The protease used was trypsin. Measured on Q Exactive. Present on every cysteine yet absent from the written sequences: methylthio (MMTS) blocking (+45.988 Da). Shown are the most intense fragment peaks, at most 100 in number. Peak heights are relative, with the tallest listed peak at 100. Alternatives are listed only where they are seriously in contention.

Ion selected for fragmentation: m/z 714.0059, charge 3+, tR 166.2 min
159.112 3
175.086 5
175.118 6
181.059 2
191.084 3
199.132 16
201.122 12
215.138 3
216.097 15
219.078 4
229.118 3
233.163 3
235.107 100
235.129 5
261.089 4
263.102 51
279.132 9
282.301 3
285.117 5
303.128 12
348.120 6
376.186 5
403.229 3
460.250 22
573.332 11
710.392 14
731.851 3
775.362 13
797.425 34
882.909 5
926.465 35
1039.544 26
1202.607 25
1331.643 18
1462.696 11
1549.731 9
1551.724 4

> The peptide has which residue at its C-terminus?
Arginine [R].

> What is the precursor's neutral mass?
It is 2138.996 Da, since (m/z − 1.00728) × 3 gives that value.

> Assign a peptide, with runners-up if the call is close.
DFISQSMEYLESHLGVER
Conf.: 0.99
Could also be: none

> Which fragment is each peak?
[(175.118, "y1"), (191.084, "int. SM-CO"), (201.122, "int. IS"), (216.097, "int. SQ"), (219.078, "int. SM"), (229.118, "int. VE"), (235.107, "a2"), (261.089, "int. ME"), (263.102, "b2"), (285.117, "int. SQS-H2O"), (303.128, "int. SQS"), (348.120, "int. SME"), (376.186, "b3"), (403.229, "y3"), (460.250, "y4"), (573.332, "y5"), (710.392, "y6"), (731.851, "y12²⁺"), (775.362, "y13²⁺"), (797.425, "y7"), (882.909, "y15²⁺"), (926.465, "y8"), (1039.544, "y9"), (1202.607, "y10"), (1331.643, "y11"), (1462.696, "y12"), (1549.731, "y13")]

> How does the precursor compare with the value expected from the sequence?
The expected m/z is 714.0054, making the error +0.7 ppm.

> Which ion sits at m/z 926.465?
m/z 926.465: y8, the last 8 residues (ESHLGVER), charge 1+.